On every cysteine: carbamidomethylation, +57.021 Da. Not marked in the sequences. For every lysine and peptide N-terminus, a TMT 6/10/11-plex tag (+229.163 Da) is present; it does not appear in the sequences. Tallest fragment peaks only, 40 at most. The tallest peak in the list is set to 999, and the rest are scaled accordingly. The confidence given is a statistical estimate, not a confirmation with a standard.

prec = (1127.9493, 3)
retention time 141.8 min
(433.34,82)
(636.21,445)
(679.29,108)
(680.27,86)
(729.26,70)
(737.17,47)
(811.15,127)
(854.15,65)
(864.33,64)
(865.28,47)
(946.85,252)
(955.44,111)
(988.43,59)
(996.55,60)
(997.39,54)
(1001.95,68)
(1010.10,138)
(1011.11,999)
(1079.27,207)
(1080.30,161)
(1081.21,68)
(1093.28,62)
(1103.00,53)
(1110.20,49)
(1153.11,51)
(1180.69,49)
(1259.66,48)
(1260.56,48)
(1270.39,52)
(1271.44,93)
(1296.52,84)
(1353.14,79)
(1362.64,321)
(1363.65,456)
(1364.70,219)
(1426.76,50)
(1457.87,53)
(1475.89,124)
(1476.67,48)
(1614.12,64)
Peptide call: KYGGPPPDSVYSGQQPSVGTEIFVGK, 90%
Modified residues: only the fixed ones | Elemental formula: C146[13C]12H244N33[15N]3O45 | Share of listed intensity explained: 34% | Source protein: Heterogeneous nuclear ribonucleoprotein Q (SYNCRIP, O60506) | Taxon: Homo sapiens | Measured neutral mass: 3380.826 Da | Residues whose order the peaks leave open: K1-G4, P5-D8, S9-S12, G13-Q14, P16-V18, T20-I22, F23-V24, G25-K26
Peak labels:
m/z 433.34: y2
m/z 636.21: b8²⁺
m/z 679.29: y4
m/z 854.15: b12²⁺
m/z 864.33: b4
m/z 946.85: b14²⁺
m/z 1079.27: y8
m/z 1080.30: y8 iso1
m/z 1180.69: b19²⁺
m/z 1259.66: y22²⁺
m/z 1362.64: y11

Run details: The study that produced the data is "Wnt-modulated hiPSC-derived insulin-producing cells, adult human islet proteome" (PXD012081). Origin (species): Homo sapiens. Experimental condition: run type: fraction series; material: hiPSC-derived pancreatic endocrine cells and adult pancreatic islets (mixed in TMT pool); extract: basic pH reversed-phase peptide fraction. Peptides were generated by digestion with trypsin. The mass spectrometer used was Orbitrap Fusion, with CID as the fragmentation method. Fragments were measured at unit resolution, so match them within 0.5 m/z.